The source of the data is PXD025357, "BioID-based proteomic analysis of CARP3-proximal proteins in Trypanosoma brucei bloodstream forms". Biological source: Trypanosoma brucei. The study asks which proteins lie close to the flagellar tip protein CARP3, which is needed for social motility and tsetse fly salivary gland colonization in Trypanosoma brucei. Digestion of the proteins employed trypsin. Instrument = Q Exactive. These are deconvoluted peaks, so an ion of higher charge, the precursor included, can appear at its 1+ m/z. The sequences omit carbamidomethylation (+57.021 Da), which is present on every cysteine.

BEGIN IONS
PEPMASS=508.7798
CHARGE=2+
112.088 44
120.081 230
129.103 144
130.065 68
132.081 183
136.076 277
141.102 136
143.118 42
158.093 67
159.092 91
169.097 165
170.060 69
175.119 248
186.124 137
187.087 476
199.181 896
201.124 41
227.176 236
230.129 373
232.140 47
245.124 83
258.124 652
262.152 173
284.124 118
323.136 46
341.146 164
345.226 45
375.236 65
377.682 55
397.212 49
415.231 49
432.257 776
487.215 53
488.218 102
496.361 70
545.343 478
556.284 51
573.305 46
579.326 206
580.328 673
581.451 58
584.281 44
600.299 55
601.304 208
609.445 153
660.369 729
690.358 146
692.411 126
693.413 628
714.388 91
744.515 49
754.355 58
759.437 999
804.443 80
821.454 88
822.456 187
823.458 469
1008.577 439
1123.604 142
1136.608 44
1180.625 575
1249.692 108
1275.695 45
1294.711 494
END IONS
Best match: AWVDLSIGR, 99%
PTMs: none | Chemical formula: C46H73N13O13 | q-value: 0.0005 | Protein match: Uncharacterized protein (Tb09.160.5670, Q38EI1) | Species: Trypanosoma brucei
Ions assigned: [(112.088, "imm R-NH3"), (158.093, "y1-NH3"), (159.092, "imm W"), (175.119, "y1"), (230.129, "a2"), (232.140, "y2"), (258.124, "b2"), (345.226, "y3"), (415.231, "y4-NH3"), (432.257, "y4"), (545.343, "y5"), (660.369, "y6"), (759.437, "y7")]